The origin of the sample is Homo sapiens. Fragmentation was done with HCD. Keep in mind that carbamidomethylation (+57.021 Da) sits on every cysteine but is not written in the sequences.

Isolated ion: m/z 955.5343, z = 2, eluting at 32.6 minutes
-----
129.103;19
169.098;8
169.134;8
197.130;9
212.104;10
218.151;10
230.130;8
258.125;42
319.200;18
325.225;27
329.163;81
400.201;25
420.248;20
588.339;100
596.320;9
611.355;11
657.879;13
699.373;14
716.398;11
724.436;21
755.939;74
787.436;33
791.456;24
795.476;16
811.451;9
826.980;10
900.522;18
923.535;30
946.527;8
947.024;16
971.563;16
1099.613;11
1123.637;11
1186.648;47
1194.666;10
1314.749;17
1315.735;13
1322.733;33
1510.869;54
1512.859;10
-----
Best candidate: AWAAPVKSQAIAQPATTAK
Probability: 99%
Calculated mass: 1909.0421 Da | Explained intensity: 89% | From protein: Alpha-ketoglutarate-dependent dioxygenase alkB homolog 3 (ALKBH3, Q96Q83) | Residues the ladder does not order: A1-W2, P5-V6, P14-A15, A18-K19
Ions assigned:
mz,ion
129.103,y1-H2O
169.098,internal AP
169.134,internal PV-CO
197.130,internal PV
218.151,y2
230.130,a2
258.125,b2
319.200,y3
325.225,internal PVK
329.163,b3
400.201,b4
420.248,y4
588.339,y6
596.320,b6
611.355,internal PVKSQA
657.879,y13++
699.373,y7-NH3
716.398,y7
755.939,y15++
787.436,y8
791.456,y16++
811.451,b8
826.980,y17++
900.522,y9
946.527,prec-H2O++
947.024,prec-NH3++
971.563,y10
1099.613,y11
1123.637,b11
1186.648,y12
1194.666,b12
1314.749,y13
1322.733,b13
1510.869,y15